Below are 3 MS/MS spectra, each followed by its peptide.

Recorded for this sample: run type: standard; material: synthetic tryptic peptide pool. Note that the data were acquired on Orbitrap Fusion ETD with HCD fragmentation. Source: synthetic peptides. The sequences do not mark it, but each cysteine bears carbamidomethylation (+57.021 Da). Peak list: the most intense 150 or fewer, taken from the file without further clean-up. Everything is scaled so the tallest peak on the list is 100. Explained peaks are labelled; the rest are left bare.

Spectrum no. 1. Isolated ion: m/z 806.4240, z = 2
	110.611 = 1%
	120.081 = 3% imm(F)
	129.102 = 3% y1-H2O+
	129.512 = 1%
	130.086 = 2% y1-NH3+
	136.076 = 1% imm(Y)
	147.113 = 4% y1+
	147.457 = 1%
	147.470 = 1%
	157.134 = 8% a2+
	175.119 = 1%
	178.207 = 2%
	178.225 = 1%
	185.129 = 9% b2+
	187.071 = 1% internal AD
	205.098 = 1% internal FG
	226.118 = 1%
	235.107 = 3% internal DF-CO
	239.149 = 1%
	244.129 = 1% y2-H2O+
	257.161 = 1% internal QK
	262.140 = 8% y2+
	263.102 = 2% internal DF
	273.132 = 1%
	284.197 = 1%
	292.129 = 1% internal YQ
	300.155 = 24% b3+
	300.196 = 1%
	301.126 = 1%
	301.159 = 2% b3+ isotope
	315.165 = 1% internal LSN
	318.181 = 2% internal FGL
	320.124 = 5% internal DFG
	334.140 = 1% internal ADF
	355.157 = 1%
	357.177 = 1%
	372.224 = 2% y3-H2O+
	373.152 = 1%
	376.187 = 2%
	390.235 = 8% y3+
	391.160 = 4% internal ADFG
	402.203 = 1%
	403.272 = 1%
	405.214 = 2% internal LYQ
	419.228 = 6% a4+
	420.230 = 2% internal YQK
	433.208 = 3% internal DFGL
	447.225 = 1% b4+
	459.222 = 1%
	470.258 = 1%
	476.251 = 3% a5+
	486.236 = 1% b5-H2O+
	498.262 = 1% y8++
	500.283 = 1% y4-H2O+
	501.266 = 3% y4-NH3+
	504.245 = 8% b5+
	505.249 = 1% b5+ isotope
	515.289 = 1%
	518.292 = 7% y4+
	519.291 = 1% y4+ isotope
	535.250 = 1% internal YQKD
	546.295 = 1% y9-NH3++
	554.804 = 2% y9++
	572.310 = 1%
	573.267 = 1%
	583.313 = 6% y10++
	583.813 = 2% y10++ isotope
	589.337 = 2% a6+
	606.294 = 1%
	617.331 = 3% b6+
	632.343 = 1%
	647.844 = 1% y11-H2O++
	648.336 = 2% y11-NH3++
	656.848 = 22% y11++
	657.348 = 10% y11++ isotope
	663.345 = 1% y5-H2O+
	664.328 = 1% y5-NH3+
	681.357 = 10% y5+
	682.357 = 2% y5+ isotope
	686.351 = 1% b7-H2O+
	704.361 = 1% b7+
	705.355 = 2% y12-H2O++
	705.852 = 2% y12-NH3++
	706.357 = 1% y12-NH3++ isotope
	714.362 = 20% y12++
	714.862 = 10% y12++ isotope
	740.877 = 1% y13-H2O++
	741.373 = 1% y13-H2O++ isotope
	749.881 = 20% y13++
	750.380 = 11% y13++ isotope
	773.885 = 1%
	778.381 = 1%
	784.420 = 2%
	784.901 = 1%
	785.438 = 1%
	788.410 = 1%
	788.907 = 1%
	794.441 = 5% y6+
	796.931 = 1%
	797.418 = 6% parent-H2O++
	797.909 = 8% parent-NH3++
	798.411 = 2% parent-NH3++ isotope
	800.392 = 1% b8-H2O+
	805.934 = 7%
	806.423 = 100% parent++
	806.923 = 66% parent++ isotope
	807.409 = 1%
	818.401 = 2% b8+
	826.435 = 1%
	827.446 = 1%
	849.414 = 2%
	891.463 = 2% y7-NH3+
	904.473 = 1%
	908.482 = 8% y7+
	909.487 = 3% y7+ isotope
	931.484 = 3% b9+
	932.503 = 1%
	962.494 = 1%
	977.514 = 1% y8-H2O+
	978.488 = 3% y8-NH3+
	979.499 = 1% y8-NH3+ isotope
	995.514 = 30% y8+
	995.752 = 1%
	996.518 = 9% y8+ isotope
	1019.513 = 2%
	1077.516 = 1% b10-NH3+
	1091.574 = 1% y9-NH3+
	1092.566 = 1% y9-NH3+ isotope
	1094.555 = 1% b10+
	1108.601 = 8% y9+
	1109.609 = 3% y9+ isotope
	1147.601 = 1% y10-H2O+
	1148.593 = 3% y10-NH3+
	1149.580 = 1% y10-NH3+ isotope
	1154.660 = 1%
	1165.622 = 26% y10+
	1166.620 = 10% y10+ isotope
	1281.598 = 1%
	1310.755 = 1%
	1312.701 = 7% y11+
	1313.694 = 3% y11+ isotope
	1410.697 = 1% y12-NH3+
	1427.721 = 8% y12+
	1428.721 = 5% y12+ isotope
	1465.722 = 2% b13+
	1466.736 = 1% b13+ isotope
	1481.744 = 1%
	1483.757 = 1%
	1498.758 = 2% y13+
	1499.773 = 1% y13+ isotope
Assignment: IADFGLSNLYQKDK
Confidence: almost certain
Also possible: none in contention
Theoretical neutral mass: 1610.8304 Da
Measured neutral mass: 1610.833 Da

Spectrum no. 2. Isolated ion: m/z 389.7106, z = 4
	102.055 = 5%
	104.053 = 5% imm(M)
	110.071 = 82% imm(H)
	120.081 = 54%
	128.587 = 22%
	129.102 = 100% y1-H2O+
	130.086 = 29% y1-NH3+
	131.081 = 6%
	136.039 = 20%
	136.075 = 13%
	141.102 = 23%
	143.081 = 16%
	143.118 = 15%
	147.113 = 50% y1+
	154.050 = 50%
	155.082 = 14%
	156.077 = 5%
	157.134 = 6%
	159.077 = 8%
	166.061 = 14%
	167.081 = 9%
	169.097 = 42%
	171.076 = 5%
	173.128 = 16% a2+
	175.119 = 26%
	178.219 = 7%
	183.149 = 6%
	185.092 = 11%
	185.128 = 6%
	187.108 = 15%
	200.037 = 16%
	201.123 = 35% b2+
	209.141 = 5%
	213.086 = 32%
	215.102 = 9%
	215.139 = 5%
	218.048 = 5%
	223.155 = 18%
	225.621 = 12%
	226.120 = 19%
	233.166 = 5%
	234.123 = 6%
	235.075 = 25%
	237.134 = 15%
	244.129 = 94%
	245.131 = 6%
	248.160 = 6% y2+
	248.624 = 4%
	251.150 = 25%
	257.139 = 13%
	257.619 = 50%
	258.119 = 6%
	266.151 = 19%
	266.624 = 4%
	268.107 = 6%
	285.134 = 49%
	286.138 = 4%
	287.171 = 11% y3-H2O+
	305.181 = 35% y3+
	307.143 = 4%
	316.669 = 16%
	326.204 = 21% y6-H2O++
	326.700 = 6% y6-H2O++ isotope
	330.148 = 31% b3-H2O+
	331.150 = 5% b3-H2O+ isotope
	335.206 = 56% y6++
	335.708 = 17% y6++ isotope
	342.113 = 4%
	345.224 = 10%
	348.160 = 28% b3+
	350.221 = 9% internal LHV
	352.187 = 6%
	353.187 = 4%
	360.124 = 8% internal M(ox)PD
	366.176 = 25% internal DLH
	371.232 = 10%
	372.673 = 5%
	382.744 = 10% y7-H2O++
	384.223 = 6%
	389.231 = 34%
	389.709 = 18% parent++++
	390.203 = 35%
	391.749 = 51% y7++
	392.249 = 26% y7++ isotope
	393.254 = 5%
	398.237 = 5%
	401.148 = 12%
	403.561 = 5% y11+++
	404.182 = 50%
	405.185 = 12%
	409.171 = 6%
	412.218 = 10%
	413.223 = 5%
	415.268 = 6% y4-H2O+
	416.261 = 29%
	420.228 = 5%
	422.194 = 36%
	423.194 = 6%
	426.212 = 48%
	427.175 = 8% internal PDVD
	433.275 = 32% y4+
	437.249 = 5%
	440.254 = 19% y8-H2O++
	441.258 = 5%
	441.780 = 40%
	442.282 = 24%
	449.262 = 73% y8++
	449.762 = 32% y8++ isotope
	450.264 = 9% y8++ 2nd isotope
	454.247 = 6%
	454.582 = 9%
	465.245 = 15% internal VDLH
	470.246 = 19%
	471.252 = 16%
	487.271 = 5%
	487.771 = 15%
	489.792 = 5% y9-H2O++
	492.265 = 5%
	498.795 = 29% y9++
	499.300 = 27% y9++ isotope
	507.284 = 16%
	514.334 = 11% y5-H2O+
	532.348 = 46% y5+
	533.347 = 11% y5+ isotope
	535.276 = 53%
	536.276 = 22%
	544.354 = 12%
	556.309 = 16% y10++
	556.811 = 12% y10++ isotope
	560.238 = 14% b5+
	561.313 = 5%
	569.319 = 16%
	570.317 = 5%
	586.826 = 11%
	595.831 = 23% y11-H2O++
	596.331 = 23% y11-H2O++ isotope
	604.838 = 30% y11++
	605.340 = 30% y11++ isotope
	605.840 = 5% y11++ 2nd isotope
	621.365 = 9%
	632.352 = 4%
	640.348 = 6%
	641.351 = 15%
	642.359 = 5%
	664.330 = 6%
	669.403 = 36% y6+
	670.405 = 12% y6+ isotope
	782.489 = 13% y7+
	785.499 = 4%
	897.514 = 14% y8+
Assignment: ISM(ox)PDVDLHVKGTK
Confidence: almost certain
Also possible: none in contention
Theoretical neutral mass: 1554.8076 Da
Measured neutral mass: 1554.813 Da

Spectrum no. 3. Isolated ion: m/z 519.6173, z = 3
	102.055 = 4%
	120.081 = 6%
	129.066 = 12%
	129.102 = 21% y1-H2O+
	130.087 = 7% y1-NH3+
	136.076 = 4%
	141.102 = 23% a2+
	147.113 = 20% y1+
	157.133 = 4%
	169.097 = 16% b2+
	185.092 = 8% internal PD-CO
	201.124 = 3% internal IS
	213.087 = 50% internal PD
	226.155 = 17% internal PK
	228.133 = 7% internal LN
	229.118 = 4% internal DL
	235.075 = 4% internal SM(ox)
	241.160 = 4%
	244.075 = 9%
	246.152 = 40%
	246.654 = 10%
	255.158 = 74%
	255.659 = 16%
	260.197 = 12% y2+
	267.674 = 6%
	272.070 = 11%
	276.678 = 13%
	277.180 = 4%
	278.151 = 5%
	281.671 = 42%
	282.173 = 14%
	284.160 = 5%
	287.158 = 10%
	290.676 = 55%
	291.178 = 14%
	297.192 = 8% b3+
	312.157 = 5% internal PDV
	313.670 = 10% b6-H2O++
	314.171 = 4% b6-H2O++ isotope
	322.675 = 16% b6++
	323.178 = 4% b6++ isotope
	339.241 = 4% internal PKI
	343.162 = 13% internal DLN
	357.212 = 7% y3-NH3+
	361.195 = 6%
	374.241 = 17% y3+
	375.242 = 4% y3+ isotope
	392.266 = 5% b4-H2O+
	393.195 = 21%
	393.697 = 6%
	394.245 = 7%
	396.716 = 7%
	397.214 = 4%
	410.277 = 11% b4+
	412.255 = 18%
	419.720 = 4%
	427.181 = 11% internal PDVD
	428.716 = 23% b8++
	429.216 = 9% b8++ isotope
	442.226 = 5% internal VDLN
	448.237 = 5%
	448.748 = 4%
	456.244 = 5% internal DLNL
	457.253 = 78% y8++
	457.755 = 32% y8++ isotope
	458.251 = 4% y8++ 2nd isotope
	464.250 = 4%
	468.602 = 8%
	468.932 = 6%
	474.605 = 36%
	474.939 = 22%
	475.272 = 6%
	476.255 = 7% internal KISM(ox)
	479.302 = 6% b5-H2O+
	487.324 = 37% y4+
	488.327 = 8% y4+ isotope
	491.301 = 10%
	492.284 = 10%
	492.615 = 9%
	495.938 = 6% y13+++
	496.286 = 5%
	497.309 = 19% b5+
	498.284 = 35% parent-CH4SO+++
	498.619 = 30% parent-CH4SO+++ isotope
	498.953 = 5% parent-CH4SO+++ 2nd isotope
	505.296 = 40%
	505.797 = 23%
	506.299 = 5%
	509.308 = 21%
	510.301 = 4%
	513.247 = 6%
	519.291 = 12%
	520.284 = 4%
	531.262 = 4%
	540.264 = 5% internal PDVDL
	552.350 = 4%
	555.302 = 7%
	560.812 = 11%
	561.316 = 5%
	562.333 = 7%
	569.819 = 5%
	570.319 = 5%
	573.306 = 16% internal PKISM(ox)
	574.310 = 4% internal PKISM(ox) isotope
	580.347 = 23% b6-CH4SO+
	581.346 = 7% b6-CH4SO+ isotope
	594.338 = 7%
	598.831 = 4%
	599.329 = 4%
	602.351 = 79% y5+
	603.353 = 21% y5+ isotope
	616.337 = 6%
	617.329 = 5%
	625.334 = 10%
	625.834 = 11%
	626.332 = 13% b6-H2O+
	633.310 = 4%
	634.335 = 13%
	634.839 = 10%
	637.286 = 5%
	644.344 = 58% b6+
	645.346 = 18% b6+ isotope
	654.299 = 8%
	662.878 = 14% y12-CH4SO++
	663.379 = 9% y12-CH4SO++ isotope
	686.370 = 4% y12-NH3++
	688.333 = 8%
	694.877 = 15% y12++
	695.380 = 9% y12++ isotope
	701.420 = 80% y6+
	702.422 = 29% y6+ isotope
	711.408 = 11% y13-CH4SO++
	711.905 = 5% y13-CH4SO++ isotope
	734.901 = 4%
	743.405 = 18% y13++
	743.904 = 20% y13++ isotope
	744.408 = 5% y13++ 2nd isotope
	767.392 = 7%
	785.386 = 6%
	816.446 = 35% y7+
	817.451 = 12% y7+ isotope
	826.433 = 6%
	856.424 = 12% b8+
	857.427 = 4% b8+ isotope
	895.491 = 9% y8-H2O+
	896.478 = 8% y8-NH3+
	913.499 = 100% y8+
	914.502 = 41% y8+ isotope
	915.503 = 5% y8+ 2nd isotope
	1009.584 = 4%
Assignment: APKISM(ox)PDVDLNLK
Confidence: almost certain
Also possible: none in contention
Theoretical neutral mass: 1555.8280 Da
Measured neutral mass: 1555.830 Da